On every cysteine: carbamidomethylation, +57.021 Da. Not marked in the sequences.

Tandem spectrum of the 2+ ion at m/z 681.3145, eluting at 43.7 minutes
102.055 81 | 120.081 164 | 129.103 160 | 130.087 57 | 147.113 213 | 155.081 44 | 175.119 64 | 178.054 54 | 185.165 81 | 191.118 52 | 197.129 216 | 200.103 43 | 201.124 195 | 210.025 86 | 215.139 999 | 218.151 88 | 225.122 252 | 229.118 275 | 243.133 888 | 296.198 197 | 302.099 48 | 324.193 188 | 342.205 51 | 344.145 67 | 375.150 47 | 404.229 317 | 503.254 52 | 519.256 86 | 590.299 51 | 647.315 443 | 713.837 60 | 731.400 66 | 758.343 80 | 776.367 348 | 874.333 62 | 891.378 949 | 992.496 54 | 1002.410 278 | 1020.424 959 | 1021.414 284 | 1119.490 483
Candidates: {"ELVEDEGADWAK": "99%"}
Chemical formula: C59H88N14O23; Calculated monoisotopic mass: 1360.6147 Da; Mass error: -0.2 ppm; Bond coverage: 10 of 11; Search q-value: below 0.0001; Taxon: Amycolatopsis mediterranei; Neutral mass: 1360.614 Da; Stretches of unproven order: E1-L2
Ions assigned:
m/z 102.055: a1
m/z 129.103: y1-18
m/z 130.087: y1-17
m/z 147.113: y1
m/z 201.124: y2-17
m/z 215.139: a2
m/z 218.151: y2
m/z 225.122: b2-18
m/z 229.118: int(VE)
m/z 243.133: b2
m/z 302.099: int(DEG)
m/z 324.193: b3-18
m/z 342.205: b3
m/z 344.145: int(VED)
m/z 404.229: y3
m/z 519.256: y4
m/z 590.299: y5
m/z 647.315: y6
m/z 758.343: y7-18
m/z 776.367: y7
m/z 891.378: y8
m/z 1002.410: y9-18
m/z 1020.424: y9
m/z 1119.490: y10

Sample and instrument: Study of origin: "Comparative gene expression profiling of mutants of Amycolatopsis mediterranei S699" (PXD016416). Sample organism: Amycolatopsis mediterranei S699. enzyme=trypsin. The mass spectrometer used for acquisition was Q Exactive.